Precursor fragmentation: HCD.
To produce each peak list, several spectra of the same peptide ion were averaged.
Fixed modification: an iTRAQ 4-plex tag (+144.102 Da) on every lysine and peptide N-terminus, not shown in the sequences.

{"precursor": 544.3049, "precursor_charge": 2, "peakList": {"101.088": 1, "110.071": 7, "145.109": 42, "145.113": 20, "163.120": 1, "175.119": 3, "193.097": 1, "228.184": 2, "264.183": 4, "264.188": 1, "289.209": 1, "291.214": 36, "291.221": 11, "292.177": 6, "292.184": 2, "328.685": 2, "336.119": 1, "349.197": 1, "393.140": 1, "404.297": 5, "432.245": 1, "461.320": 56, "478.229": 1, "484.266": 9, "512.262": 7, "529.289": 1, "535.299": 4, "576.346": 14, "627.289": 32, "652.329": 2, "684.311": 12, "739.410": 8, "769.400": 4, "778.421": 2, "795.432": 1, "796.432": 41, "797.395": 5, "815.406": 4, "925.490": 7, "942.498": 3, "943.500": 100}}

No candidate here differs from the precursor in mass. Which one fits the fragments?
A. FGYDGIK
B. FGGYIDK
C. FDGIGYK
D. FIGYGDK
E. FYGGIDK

A fits best. b and y ions that find a matching peak: 12 for A, 6 for B, 4 for C, 4 for D and 6 for E.

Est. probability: 99%
Ions assigned:
- whole tag, 145.11
- a1, 264.18
- y1, 291.21
- b1, 292.18
- int(GYD), 336.12
- b2, 349.20
- int(GYDG), 393.14
- y2, 404.30
- y3, 461.32
- a3, 484.27
- b3, 512.26
- precursor-H2O^2, 535.30
- y4, 576.35
- b4, 627.29
- b5, 684.31
- y5, 739.41
- a6, 769.40
- y6-H2O, 778.42
- y6, 796.43
- b6, 797.40